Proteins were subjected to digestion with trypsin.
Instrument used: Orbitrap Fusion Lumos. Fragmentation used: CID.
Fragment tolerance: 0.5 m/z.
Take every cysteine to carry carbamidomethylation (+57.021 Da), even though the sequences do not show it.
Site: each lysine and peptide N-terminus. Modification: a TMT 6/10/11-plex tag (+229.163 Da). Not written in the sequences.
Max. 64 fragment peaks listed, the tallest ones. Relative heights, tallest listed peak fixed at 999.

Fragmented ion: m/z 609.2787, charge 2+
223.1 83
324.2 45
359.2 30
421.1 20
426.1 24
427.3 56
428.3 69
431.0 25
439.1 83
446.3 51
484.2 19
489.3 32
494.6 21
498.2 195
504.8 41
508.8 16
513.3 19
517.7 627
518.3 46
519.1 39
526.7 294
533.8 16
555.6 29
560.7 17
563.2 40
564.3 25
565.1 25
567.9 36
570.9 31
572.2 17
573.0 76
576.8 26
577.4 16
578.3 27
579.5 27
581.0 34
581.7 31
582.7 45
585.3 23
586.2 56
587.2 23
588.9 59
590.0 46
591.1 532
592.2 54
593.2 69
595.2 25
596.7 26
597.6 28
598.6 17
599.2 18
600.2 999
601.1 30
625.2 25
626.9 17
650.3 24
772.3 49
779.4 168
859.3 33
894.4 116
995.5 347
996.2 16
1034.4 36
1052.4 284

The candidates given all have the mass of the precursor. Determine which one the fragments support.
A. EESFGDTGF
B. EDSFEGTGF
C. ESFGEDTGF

C, ESFGEDTGF.

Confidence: firm, 99%
Peak labels:
ion	m/z
y2+	223.1
y3+	324.2
b1+	359.2
y4-H2O+	421.1
b2-H2O+	428.3
y4+	439.1
b2+	446.3
parent-H2O++	600.2
y6+	625.2
b4+	650.3
y7+	772.3
b5+	779.4
y8+	859.3
b6+	894.4
b7+	995.5
b8-H2O+	1034.4
b8+	1052.4